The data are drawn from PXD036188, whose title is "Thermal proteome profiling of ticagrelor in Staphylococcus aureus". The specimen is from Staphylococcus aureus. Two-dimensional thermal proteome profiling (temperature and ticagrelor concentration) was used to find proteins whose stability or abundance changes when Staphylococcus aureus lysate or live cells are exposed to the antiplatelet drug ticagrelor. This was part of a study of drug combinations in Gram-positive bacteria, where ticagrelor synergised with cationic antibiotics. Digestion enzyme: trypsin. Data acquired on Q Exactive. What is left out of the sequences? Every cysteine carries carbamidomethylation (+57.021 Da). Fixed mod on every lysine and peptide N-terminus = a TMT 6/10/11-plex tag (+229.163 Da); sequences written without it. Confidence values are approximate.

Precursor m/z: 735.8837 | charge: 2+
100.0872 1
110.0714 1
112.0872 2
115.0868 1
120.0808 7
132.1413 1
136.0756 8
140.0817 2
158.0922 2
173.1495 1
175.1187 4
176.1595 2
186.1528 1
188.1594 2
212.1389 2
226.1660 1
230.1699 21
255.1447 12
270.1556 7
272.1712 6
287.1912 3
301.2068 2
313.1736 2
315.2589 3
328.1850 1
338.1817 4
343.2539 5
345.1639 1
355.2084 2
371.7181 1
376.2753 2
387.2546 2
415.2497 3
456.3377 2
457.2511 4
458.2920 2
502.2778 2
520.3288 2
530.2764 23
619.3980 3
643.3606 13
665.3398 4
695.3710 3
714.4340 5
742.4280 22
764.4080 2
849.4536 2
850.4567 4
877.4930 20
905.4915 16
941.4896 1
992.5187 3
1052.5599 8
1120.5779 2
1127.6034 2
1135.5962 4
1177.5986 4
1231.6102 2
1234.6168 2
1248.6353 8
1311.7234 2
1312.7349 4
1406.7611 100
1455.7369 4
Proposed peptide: GQDLVYFM(ox)PR
Conf.: 99%
Mods: oxidation on M8 | Molecular formula: C64[13C]4H104N15[15N]O18S | Theoretical neutral mass: 1469.7540 Da | Cleavages seen: 9 of 9 | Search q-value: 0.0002 | Taxon: Staphylococcus aureus | Observed mass: 1469.753 Da | Stretches of unproven order: none
Interpreted peaks: y1+ 175.1187 | y2+ 272.1712 | y7+ 941.4896 | b1+ 287.1912 | b2+ 415.2497 | b3+ 530.2764 | b4+ 643.3606 | b5+ 742.4280 | b6+ 905.4915 | b7+ 1052.5599 | y1-NH3+ 158.0922 | y2-NH3+ 255.1447 | y3-CH4SO+ 355.2084 | y5-CH4SO+ 665.3398 | y6-CH4SO+ 764.4080 | y8-CH4SO+ 992.5187 | y9-CH4SO+ 1120.5779 | b8-CH4SO+ 1135.5962 | a2+ 387.2546 | a3+ 502.2778 | a5+ 714.4340 | a6+ 877.4930 | internal-DLV 328.1850 | imm(R-NH3) 112.0872 | imm(F) 120.0808 | imm(Y) 136.0756 | cleaved tag 230.1699